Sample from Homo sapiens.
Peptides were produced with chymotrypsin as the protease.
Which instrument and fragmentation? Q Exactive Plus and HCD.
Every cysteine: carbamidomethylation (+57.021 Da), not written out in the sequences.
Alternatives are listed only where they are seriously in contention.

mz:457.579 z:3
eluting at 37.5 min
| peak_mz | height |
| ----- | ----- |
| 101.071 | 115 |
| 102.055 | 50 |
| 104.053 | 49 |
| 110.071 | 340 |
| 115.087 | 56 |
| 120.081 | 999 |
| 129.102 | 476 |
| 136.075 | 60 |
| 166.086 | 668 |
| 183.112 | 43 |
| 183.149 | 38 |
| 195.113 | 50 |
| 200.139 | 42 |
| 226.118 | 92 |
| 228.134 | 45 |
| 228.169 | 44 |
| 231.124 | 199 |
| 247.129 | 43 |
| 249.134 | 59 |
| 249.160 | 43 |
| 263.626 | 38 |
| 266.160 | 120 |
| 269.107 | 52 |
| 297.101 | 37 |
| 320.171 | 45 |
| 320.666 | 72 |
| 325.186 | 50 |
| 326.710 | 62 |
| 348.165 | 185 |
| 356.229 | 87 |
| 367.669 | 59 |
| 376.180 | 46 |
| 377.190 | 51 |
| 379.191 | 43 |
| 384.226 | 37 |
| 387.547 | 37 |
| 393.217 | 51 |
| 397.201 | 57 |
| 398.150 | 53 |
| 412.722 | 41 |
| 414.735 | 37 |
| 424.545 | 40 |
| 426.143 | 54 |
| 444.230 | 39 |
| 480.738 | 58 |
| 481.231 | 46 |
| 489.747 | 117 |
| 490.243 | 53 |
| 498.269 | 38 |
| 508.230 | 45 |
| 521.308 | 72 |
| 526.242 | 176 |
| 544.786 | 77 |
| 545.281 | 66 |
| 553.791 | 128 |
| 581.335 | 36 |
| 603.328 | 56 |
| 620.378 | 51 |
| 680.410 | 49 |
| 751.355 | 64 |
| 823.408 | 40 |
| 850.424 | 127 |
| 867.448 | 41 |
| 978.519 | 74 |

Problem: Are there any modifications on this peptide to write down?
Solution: No, none.

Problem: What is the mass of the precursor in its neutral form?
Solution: Neutral mass: 1369.715 Da; formula: (m/z − 1.00728) × 3.

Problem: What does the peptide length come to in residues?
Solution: 11 residues in total.

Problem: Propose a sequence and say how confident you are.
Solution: KHMEPQVKQVF (prob. 99%)

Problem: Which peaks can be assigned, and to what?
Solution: 166.086 [y1], 393.217 [y3], 521.308 [y4], 620.378 [y5], 266.160 [b2], 397.201 [b3], 526.242 [b4], 263.626 [b4++], 751.355 [b6], 376.180 [b6++], 850.424 [b7], 978.519 [b8], 553.791 [b9++], 603.328 [b10++], 414.735 [y7-NH3++], 249.134 [b2-NH3], 379.191 [b3-H2O], 508.230 [b4-H2O], 367.669 [b6-NH3++], 544.786 [b9-H2O++], 545.281 [b9-NH3++], 200.139 [QV-CO internal], 226.118 [PQ internal], 228.134 [QV internal], 228.169 [VK internal], 269.107 [HM internal], 325.186 [PQV internal], 356.229 [QVK internal], 398.150 [HME internal], 680.410 [PQVKQV internal], 101.071 [imm. Q], 102.055 [imm. E], 104.053 [imm. M], 110.071 [imm. H], 120.081 [imm. F]

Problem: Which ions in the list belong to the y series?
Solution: y1, y3, y4 and y5.

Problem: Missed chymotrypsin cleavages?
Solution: Zero.

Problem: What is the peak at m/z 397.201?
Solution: m/z 397.201 corresponds to b3, i.e. the first 3 residues (KHM), charge 1+.

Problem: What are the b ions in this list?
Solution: b2, b3, b4, b6, b7, b8, b9 and b10.